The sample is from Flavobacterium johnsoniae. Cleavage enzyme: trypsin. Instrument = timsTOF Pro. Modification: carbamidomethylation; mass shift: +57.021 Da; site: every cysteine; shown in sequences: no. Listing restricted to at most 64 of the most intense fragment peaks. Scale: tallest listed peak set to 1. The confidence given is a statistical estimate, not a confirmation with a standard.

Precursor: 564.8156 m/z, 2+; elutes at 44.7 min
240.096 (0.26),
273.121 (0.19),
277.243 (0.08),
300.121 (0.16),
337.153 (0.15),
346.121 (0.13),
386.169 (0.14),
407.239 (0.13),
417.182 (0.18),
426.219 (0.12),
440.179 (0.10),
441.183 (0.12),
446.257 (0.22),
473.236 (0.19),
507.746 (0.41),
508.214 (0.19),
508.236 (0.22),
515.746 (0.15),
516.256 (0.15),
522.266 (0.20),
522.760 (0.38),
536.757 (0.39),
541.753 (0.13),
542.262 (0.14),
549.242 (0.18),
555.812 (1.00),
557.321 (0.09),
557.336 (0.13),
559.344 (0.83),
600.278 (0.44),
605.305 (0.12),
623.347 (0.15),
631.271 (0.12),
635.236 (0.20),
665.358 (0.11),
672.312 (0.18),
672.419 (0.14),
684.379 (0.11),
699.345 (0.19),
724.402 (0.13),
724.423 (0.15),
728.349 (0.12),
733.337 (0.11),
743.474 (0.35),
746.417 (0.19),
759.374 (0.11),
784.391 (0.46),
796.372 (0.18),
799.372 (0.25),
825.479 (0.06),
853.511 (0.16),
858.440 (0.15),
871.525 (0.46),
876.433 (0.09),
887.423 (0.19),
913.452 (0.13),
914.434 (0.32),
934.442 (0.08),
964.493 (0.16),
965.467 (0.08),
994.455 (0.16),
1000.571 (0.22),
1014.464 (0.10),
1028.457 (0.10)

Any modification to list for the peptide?
No, none.

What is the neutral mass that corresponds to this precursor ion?
Result 1127.617 Da; calc: (m/z − 1.00728) × 2.

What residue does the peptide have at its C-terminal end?
K, lysine.

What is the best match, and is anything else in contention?
QEQALLGIEK - 0.99

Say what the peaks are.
[(446.257, "y4"), (559.344, "y5 +L"), (672.419, "y6 +L"), (743.474, "y7 +A"), (871.525, "y8 +Q"), (1000.571, "y9 +E"), (386.169, "b3 +QEQ"), (853.511, "y8-H2O"), (240.096, "b2-H2O"), (440.179, "b4-NH3"), (665.358, "b6-H2O"), (964.493, "b9-H2O"), (555.812, "precursor-H2O++")]